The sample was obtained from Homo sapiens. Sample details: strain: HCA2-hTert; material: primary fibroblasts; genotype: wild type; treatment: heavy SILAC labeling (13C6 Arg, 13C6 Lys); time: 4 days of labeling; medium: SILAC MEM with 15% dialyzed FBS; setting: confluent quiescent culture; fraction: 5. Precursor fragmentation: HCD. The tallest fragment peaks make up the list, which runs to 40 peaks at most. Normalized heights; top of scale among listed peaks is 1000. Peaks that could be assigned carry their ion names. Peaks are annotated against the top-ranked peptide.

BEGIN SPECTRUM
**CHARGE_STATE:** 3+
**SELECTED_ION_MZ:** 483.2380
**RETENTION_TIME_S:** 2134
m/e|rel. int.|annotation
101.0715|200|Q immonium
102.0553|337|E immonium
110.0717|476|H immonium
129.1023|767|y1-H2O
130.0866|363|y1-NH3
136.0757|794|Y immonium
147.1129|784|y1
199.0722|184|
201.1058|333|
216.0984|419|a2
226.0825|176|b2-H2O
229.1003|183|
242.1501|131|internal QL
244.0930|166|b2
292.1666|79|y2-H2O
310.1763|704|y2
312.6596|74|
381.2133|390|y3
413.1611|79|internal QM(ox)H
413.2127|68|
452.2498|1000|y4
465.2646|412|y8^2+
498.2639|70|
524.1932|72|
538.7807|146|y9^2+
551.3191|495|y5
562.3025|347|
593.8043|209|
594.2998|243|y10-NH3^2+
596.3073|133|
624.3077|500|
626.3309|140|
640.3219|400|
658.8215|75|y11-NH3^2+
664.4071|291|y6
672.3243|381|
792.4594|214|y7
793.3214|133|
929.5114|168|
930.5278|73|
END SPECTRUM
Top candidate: NEQM(ox)HQLVAAYK
Chance of being right: 0.99
Modifications: oxidation on M4
Matched intensity: 72%
Bonds covered: 10 of 11
Measured neutral mass: 1446.692 Da